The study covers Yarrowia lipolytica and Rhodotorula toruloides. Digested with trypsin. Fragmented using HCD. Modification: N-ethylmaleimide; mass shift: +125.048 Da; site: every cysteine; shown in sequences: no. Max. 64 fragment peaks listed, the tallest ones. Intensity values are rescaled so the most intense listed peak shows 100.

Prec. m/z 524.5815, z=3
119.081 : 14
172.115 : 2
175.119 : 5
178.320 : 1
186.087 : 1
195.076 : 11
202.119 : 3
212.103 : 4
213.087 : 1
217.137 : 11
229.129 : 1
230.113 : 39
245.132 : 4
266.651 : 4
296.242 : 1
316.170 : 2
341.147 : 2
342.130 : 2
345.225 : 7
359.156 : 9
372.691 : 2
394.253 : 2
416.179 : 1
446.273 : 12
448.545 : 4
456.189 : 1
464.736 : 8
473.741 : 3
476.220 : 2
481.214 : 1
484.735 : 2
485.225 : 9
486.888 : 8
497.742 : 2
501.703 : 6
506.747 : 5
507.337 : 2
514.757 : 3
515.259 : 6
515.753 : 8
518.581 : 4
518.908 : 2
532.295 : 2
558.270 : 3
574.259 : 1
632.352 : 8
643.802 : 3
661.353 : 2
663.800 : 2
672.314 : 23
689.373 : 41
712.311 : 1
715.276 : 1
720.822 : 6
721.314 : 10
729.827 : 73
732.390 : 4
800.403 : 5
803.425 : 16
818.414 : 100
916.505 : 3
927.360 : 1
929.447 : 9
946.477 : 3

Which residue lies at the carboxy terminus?
R, arginine.

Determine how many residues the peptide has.
14 residues.

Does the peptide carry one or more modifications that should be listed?
Nope.

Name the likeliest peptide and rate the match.
IDGGNSHFPDSNRR, probability 0.99

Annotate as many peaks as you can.
729.827  y13++
672.314  y12++
721.314  y13-NH3++
486.888  y13+++
720.822  y13-H2O++
175.119  y1
448.545  y12+++
266.651  y4++
518.581  parent-H2O+++
643.802  y11++
558.270  y9++
514.757  y8++
532.295  y4
372.691  y6++
341.147  b7++
518.908  parent-NH3+++
663.800  y12-NH3++